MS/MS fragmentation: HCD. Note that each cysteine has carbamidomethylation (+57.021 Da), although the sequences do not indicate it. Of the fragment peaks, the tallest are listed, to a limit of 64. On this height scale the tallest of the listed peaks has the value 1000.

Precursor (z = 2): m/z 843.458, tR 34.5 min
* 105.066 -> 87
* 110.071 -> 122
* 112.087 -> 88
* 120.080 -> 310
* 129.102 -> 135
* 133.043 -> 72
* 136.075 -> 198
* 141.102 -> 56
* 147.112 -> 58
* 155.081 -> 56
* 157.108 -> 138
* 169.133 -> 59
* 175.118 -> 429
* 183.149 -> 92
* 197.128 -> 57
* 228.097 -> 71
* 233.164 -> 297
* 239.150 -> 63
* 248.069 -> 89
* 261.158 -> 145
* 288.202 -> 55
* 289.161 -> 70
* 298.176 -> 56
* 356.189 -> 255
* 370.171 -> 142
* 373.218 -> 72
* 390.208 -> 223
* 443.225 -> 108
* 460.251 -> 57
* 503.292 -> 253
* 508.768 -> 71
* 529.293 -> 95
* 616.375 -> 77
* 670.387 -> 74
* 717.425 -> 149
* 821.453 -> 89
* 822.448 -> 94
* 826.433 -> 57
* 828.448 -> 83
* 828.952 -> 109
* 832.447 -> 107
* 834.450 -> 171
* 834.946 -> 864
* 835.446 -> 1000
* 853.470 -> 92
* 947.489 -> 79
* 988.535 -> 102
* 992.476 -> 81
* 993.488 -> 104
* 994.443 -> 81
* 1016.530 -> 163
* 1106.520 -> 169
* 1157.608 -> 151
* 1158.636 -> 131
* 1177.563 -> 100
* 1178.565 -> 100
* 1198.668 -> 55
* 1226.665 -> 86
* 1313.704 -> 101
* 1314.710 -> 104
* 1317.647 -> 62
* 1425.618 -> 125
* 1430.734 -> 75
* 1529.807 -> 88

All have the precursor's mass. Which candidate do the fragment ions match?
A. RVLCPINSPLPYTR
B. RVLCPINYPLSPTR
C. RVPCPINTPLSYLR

Choose B, RVLCPINYPLSPTR. Totals of matched b and y ions: 8 for A, 14 for B and 4 for C.

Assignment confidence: almost certain, 99%
Peaks accounted for: 175.118: y1, 373.218: y3, 460.251: y4, 670.387: y6, 947.489: y8, 1317.647: y11, 1430.734: y12, 1529.807: y13, 529.293: b4, 853.470: b7, 1016.530: b8, 508.768: b8(2+), 1226.665: b10, 1313.704: b11, 157.108: y1-H2O, 356.189: y3-NH3, 443.225: y4-NH3, 239.150: b2-NH3, 835.446: b7-H2O, 988.535: a8, 1198.668: a10, 834.450: precursor-H2O(2+), 834.946: precursor-NH3(2+), 298.176: internal PLS, 112.087: imm(R-NH3), 133.043: imm(C(cam)), 136.075: imm(Y), 1314.710: b11 isotope